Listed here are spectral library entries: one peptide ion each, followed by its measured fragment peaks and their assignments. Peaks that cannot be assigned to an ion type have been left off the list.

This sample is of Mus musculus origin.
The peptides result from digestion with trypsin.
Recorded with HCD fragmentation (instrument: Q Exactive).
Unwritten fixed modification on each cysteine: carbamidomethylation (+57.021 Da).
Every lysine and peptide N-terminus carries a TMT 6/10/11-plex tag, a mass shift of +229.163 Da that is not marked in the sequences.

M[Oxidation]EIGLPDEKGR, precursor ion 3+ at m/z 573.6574
102.056=8.17 = imm E
112.087=9.49 = imm R-NH3
158.092=6.46 = y1-NH3
175.119=25.99 = y1
230.171=100.00 = cleaved tag
295.203=15.01 = y3²⁺
350.720=11.28 = y4-H2O²⁺
359.725=54.13 = y4²⁺
442.251=23.27 = b2-CH4SO
457.252=6.79 = y6-NH3²⁺
465.763=12.85 = y6²⁺
506.250=3.64 = b2
552.323=42.11 = p-CH4SO³⁺
552.657=59.38 = p-CH4SO³⁺ 13C
555.335=11.96 = b3-CH4SO
607.361=7.01 = y9²⁺
612.356=39.00 = b4-CH4SO
725.441=16.38 = b5-CH4SO
913.490=3.42 = y6-NH3
930.519=12.00 = y6
937.518=7.22 = b7-CH4SO
1100.621=3.23 = y8
Posterior probability: 99%